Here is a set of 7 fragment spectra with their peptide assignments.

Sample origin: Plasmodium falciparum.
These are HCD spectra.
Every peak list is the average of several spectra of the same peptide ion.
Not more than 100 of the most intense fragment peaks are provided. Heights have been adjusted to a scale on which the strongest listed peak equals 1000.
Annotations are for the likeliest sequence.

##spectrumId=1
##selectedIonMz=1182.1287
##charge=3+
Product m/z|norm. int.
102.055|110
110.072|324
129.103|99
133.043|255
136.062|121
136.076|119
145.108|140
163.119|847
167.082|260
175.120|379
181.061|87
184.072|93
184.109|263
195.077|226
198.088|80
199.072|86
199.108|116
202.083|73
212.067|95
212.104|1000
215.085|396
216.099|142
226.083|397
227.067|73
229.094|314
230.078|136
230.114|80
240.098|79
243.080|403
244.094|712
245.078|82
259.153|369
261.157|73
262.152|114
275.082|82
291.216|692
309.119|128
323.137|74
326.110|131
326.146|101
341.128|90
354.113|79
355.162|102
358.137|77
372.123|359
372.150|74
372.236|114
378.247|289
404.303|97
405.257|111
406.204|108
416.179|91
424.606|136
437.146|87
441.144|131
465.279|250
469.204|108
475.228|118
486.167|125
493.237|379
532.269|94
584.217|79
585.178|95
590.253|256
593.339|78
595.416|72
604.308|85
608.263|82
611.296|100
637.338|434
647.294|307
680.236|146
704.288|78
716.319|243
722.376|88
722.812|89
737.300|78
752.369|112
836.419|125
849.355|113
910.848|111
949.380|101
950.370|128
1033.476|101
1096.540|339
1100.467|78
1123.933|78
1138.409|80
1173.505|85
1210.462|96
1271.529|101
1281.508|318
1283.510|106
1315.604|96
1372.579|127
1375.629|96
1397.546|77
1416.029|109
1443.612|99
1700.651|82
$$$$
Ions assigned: 291.216 -> y1 +K[iTRAQ4plex] | 378.247 -> y2 +S | 465.279 -> y3 +S | 593.339 -> y4 +Q | 722.376 -> y5 +E | 836.419 -> y6 +N | 1096.540 -> y8 +PY | 259.153 -> b1 +[iTRAQ4plex]-N | 372.236 -> b2 +L | 532.269 -> b3 +C[Carbamidomethyl] | 647.294 -> b4 +D | 716.319 -> b5-H3PO4 | 358.137 -> internal NNE | 372.150 -> internal NEQ | 102.055 -> imm E | 110.072 -> imm H | 133.043 -> imm C(cam) | 136.076 -> imm Y | 145.108 -> intact tag
Candidate sequences:
  [iTRAQ4plex]-NLC[Carbamidomethyl]DS[Phospho]NNEGNYHC[Carbamidomethyl]DQEC[Carbamidomethyl]NPYNEQSSK[iTRAQ4plex] 90%
Modifications: an iTRAQ 4-plex tag on the N-terminus, carbamidomethylation on C3, phosphorylation on S5, carbamidomethylation on C13, carbamidomethylation on C17 and an iTRAQ 4-plex tag on K26
Elemental formula: C132[13C]6H207N42[15N]2O58PS3
Share of listed intensity explained: 23%

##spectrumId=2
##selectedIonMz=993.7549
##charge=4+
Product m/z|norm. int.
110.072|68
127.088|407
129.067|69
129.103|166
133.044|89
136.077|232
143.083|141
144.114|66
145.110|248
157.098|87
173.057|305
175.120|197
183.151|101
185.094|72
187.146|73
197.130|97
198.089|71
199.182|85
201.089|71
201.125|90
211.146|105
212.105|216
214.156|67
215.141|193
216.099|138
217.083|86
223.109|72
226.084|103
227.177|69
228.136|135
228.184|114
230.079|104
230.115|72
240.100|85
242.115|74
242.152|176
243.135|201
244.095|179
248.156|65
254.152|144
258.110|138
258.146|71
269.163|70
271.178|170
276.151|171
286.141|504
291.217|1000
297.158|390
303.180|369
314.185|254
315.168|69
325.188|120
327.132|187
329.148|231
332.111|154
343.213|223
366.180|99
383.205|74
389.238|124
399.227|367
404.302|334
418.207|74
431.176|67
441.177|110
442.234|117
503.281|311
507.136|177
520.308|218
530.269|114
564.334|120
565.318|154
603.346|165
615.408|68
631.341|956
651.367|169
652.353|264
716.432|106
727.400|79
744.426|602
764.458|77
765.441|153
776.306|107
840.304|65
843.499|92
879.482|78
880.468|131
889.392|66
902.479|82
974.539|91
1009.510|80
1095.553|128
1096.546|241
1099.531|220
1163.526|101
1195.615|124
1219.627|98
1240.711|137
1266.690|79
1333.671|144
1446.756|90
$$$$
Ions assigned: 175.120 -> y1 +R | 343.213 -> y3 +PA | 615.408 -> y4 +K[iTRAQ4plex] | 843.499 -> y6 +NN | 974.539 -> y7 +M | 1219.627 -> y9 +NM | 1333.671 -> y10 +N | 1446.756 -> y11 +L | 276.151 -> b1 +[iTRAQ4plex]-M | 389.238 -> b2 +L | 503.281 -> b3 +N | 631.341 -> b4 +Q | 744.426 -> b5 +L | 727.400 -> b5-NH3 | 248.156 -> a1 | 603.346 -> a4 | 716.432 -> a5 | 325.188 -> internal LPN | 327.132 -> internal PND | 329.148 -> internal AEQ | 441.177 -> internal PNDN | 442.234 -> internal AEQI | 145.110 -> intact tag
Candidate sequences:
  [iTRAQ4plex]-MLNQLPNDNTTNEAEQIIQTLLNNMMNNK[iTRAQ4plex]PAR 90%
Modifications: an iTRAQ 4-plex tag on the N-terminus and an iTRAQ 4-plex tag on K29
Elemental formula: C160[13C]6H279N49[15N]2O55S3
Share of listed intensity explained: 28%

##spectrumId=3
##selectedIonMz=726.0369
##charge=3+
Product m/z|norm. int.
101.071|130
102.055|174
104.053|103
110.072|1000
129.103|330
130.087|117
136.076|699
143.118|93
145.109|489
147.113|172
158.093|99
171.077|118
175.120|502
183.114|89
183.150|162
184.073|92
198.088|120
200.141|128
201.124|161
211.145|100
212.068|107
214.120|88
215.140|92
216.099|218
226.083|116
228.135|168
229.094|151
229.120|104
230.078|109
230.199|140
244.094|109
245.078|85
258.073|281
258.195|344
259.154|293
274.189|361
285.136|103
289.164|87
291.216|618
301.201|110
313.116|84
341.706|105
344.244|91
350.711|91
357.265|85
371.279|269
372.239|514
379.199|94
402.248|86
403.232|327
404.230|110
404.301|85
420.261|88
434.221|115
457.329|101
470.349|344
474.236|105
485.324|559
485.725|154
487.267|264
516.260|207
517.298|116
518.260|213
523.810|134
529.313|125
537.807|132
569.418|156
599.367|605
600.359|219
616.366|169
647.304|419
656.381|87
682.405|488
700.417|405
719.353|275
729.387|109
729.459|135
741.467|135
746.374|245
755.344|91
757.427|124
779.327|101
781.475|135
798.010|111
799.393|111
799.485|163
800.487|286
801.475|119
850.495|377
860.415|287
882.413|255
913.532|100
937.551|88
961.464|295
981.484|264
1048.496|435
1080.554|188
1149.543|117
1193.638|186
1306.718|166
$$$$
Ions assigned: 175.120 -> y1 +R | 274.189 -> y2 +V | 403.232 -> y3 +E | 518.260 -> y4 +D | 647.304 -> y5 +E | 746.374 -> y6 +V | 860.415 -> y7 +N | 961.464 -> y8 +T | 1048.496 -> y9 +S | 1149.543 -> y10 +T | 259.154 -> b1 +[iTRAQ4plex]-N | 372.239 -> b2 +I | 485.324 -> b3 +L | 599.367 -> b4 +N | 700.417 -> b5 +T | 799.485 -> b6 +V | 913.532 -> b7 +N | 158.093 -> y1-NH3 | 682.405 -> b5-H2O | 781.475 -> b6-H2O | 344.244 -> a2 | 457.329 -> a3 | 102.055 -> imm E | 145.109 -> intact tag | 404.230 -> y3 iso1
Candidate sequences:
  [iTRAQ4plex]-NILNTVNNTSTNVEDEVR 99%
Modifications: an iTRAQ 4-plex tag on the N-terminus
Elemental formula: C86[13C]3H150N27[15N]O35
Share of listed intensity explained: 37%

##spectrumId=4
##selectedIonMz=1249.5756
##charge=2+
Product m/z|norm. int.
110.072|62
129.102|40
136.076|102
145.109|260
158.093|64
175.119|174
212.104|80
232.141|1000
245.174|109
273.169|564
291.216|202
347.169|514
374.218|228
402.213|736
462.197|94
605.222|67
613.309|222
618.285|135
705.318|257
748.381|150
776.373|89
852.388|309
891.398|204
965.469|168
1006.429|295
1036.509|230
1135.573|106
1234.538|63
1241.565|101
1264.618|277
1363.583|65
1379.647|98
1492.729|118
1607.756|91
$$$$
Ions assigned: 175.119 -> y1 +R | 232.141 -> y2 +G | 347.169 -> y3 +D | 462.197 -> y4 +D | 618.285 -> y6 +GV | 705.318 -> y7 +S | 852.388 -> y8 +F | 965.469 -> y9 +L | 1036.509 -> y10 +A | 1135.573 -> y11 +V | 1264.618 -> y12 +E | 1379.647 -> y13 +D | 1492.729 -> y14 +I | 1607.756 -> y15 +D | 273.169 -> b1 +[iTRAQ4plex]-Q | 402.213 -> b2 +E | 613.309 -> b4 +PN | 776.373 -> b5 +Y | 891.398 -> b6 +D | 1006.429 -> b7 +D | 1234.538 -> b9 +ID | 1363.583 -> b10 +E | 158.093 -> y1-NH3 | 245.174 -> a1 | 374.218 -> a2 | 748.381 -> a5 | 212.104 -> internal PN | 605.222 -> internal PNYDD | 136.076 -> imm Y | 145.109 -> intact tag
Candidate sequences:
  [iTRAQ4plex]-QEPNYDDIDEVALFSGVDDGR 99%
Modifications: an iTRAQ 4-plex tag on the N-terminus
Elemental formula: C104[13C]3H160N27[15N]O41
Share of listed intensity explained: 94%

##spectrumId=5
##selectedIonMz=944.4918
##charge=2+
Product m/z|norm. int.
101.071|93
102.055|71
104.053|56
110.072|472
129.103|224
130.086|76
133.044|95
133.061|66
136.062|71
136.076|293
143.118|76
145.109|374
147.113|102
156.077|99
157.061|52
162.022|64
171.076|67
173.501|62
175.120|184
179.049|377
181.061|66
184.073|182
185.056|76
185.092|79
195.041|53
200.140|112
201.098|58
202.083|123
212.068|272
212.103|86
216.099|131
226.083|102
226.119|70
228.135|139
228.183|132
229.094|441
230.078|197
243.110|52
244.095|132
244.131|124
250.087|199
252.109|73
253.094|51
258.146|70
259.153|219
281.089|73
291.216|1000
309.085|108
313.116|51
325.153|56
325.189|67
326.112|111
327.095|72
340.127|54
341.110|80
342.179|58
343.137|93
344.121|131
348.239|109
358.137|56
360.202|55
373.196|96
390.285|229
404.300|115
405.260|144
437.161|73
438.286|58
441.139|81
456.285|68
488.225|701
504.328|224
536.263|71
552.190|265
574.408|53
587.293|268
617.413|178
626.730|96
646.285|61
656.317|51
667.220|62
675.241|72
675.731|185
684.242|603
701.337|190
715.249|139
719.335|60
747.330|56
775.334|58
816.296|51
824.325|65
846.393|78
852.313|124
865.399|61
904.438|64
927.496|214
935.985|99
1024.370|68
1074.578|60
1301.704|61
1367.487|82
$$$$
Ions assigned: 291.216 -> y1 +K[iTRAQ4plex] | 390.285 -> y2 +V | 504.328 -> y3 +N | 617.413 -> y4 +I | 1074.578 -> y8 | 1301.704 -> y10 +NL | 259.153 -> b1 +[iTRAQ4plex]-N | 373.196 -> b2 +N | 488.225 -> b3 +D | 587.293 -> b4 +V | 701.337 -> b5 +N | 935.985 -> p-NH3 2+ | 342.179 -> internal NLN | 343.137 -> internal NNN | 344.121 -> internal NND | 145.109 -> intact tag
Candidate sequences:
  [iTRAQ4plex]-NNDVNLNNNDINVK[iTRAQ4plex] 99%
Modifications: an iTRAQ 4-plex tag on the N-terminus and an iTRAQ 4-plex tag on K14
Elemental formula: C72[13C]6H130N24[15N]2O28
Share of listed intensity explained: 29%

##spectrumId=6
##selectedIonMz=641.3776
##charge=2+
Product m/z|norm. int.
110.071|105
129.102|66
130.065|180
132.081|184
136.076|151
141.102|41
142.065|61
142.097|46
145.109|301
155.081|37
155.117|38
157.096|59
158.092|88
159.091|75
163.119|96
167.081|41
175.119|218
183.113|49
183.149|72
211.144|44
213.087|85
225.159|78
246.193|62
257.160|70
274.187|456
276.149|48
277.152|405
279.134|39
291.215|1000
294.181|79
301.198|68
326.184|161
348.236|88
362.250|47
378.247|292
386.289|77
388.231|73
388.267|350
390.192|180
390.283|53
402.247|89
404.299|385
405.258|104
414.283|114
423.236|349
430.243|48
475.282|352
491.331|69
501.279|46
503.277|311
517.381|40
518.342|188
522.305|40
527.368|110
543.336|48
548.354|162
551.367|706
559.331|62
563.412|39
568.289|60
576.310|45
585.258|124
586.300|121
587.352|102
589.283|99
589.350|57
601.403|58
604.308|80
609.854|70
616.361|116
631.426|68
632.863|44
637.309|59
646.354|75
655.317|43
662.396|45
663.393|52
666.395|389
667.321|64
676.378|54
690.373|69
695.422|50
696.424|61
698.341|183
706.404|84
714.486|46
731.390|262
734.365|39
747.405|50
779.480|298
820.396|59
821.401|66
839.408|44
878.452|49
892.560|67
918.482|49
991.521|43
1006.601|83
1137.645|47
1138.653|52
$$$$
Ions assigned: 291.215 -> y1 +K[iTRAQ4plex] | 404.299 -> y2 +L | 551.367 -> y3 +F | 666.395 -> y4 +D | 779.480 -> y5 +I | 892.560 -> y6 +I | 1006.601 -> y7 +N | 276.149 -> b1 +[iTRAQ4plex]-M | 390.192 -> b2 +N | 503.277 -> b3 +I | 616.361 -> b4 +I | 731.390 -> b5 +D | 878.452 -> b6 +F | 274.187 -> y1-NH3 | 386.289 -> y2-H2O | 475.282 -> a3 | 632.863 -> p-NH3 2+ | 145.109 -> intact tag
Candidate sequences:
  [iTRAQ4plex]-MNIIDFLK[iTRAQ4plex] 99%
Modifications: an iTRAQ 4-plex tag on the N-terminus and an iTRAQ 4-plex tag on K8
Elemental formula: C54[13C]6H100N12[15N]2O14S
Share of listed intensity explained: 41%

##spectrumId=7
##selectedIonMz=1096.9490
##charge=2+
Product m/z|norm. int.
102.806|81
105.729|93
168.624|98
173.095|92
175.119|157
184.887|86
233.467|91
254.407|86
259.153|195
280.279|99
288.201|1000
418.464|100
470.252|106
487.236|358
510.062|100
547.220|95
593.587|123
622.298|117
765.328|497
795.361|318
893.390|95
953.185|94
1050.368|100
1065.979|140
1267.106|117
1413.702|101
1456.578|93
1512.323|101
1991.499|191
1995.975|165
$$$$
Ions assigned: 175.119 -> y1 +R | 288.201 -> y2 +I | 795.361 -> y6 | 259.153 -> b1 +[iTRAQ4plex]-N | 487.236 -> b3 +NN | 765.328 -> b5 +YD | 893.390 -> b6 +Q
Candidate sequences:
  [iTRAQ4plex]-NNNYDQM[Oxidation]ENDNYDDIR 90%
Modifications: an iTRAQ 4-plex tag on the N-terminus and oxidation on M7
Elemental formula: C85[13C]3H129N26[15N]O37S
Share of listed intensity explained: 52%